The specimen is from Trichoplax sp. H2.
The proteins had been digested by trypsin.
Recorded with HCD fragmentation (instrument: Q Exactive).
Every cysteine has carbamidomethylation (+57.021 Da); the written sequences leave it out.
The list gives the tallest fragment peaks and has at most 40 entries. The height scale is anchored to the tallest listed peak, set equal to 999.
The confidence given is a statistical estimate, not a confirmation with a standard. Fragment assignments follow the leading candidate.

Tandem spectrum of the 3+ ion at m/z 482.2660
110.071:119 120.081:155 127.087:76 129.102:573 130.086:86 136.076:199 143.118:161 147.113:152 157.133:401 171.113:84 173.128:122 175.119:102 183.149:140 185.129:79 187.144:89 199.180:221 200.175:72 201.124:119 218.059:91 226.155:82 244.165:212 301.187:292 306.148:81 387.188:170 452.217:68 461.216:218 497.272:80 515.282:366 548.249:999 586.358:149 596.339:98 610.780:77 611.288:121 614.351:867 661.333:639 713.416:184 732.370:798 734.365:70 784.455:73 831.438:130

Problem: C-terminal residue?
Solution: Lysine (K)

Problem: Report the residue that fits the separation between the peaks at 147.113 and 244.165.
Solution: The spacing comes out at 97.052. That corresponds to proline (P), residue mass 97.053.

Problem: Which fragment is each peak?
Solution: y1 = 147.113 | y2 = 244.165 | y3 = 301.187 | y4 = 461.216 | y5 = 548.249 | y6 = 661.333 | y7 = 732.370 | y8 = 831.438 | b5 = 515.282 | b6 = 614.351 | b7 = 713.416 | b8 = 784.455 | y1-H2O = 129.102 | y1-NH3 = 130.086 | y2-H2O = 226.155 | b5-H2O = 497.272 | b6-H2O = 596.339 | a2 = 200.175 | a6 = 586.358 | int. VA-CO = 143.118 | int. AI-CO = 157.133 | int. VA = 171.113 | int. IS-CO = 173.128 | int. AI = 185.129 | int. IS = 201.124 | int. CG = 218.059 | int. VASE = 387.188

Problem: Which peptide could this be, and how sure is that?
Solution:
1. KVASEVVAISCGPK - 0.99

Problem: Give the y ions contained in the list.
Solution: y1, y2, y3, y4, y5, y6, y7 and y8.

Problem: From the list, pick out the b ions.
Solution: b5, b6, b7 and b8.

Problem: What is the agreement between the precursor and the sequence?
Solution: The expected m/z is 482.2658, making the error +0.4 ppm.

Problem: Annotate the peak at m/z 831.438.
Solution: m/z 831.438 is due to y8, that is, the last 8 residues (VAISCGPK), charge 1+.